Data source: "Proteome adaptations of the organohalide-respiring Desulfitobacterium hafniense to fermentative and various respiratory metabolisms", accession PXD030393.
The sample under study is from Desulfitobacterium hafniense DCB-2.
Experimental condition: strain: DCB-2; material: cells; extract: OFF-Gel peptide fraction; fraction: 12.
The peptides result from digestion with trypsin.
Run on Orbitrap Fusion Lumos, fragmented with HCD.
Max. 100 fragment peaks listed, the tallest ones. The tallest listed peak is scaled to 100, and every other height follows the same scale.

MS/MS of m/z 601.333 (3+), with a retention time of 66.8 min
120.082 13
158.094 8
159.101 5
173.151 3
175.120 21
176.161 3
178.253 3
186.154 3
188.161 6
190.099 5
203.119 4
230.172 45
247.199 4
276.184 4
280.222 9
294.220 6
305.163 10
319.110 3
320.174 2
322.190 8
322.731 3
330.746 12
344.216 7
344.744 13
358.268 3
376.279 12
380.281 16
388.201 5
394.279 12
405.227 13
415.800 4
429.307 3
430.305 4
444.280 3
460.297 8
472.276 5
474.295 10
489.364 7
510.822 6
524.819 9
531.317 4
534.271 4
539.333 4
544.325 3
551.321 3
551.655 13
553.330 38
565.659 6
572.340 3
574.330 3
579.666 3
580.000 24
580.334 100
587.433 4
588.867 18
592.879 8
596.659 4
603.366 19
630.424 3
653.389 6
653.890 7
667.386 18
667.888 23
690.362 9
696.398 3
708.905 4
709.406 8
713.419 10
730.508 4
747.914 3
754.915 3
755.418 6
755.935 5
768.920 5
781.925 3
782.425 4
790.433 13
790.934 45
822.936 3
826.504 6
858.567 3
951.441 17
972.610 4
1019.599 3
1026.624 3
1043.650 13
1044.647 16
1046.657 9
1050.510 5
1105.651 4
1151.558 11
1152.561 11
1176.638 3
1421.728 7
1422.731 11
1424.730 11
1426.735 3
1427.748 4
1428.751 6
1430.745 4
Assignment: (+229.16)-K(+229.16)TVC(+57.02)TGVEM(+15.99)FR
Match confidence: 99%
Other possibilities: none found
Calculated monoisotopic mass: 1800.9632 Da
Organism: Desulfitobacterium hafniense
Stretches of unproven order: V7-E8
Peak labels: cleaved tag (230.172), b(6)++ (553.330), parent-CH4SO+++ (580.000), b(8)++ isotope (667.888), y(1) (175.120), b(8)++ (667.386), y(8)-CH4SO (951.441), y(3)-CH4SO (405.227), b(2)++ (344.744), Imm-F (120.082), b(3)++ (394.279), y(10)-CH4SO isotope (1152.561), y(10)-CH4SO (1151.558), y(2)-NH3 (305.163), b(4)++ (474.295), y(6)-CH4SO (690.362), b(5)++ (524.819), y(1)-NH3 (158.094), y(2) (322.190), b(1)++ (294.220), y(9)-CH4SO (1050.510), y(4)-CH4SO (534.271), b(1) (587.433), b(6) (1105.651), b(6)-H2O++ (544.325)